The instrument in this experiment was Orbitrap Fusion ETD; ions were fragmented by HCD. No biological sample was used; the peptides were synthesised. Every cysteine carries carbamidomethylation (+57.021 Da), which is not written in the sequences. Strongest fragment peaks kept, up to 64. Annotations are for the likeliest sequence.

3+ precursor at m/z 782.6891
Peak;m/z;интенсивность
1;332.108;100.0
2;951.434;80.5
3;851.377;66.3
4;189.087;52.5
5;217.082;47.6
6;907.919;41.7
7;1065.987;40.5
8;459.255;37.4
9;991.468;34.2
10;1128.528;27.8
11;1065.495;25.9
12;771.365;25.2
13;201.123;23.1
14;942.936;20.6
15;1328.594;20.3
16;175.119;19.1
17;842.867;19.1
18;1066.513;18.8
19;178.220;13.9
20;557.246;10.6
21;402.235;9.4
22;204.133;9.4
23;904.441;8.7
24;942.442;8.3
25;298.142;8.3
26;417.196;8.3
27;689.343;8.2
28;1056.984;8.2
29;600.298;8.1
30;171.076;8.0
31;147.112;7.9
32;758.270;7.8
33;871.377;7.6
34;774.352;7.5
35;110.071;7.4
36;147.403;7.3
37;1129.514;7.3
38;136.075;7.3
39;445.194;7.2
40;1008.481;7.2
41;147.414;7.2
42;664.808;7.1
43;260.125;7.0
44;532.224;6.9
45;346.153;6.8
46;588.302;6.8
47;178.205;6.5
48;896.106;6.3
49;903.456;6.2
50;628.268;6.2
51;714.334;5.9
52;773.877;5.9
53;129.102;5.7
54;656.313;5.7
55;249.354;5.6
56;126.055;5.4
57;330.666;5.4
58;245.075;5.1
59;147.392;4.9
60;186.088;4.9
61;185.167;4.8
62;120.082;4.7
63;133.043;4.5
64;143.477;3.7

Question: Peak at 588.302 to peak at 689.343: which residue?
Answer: The spacing comes out at 101.041. That corresponds to threonine (T), residue mass 101.048.

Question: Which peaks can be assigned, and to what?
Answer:
- y1 +K, 147.11
- y2 +G, 204.13
- y4 +PT, 402.24
- y5 +G, 459.26
- y6 +E, 588.30
- y7 +T, 689.34
- y9 +NT, 904.44
- y10 +S, 991.47
- y11 +H, 1128.53
- y13 +AE, 1328.59
- y13++, 664.81
- y14++ +V, 714.33
- y15++ +N, 771.37
- y16++ +C, 851.38
- y17++ +L, 907.92
- y18++ +S, 951.43
- y20++ +DL, 1065.50
- b2 +SE, 217.08
- b3 +D, 332.11
- b4 +L, 445.19
- b5 +S, 532.22
- y1-H2O, 129.10
- y16-NH3++, 842.87
- y18-H2O++, 942.44
- y18-NH3++, 942.94
- y20-NH3++, 1056.98
- b16-NH3++, 871.38
- a2, 189.09
- a4, 417.20
- internal LS, 201.12
- internal ED, 245.08
- immonium H, 110.07
- immonium C(cam), 133.04
- y20++ isotope, 1065.99
- y11 isotope, 1129.51

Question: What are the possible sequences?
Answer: SEDLSLCNVAEHSNTTEGPTGK
How sure: 0.99

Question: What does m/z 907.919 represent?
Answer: You are looking at y17++ at m/z 907.919, which corresponds to the last 17 residues (LCNVAEHSNTTEGPTGK), charge 2+.

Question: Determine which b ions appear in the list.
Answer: b2, b3, b4 and b5.

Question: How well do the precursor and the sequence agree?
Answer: The theoretical m/z is 782.6887, which gives an error of +0.6 ppm.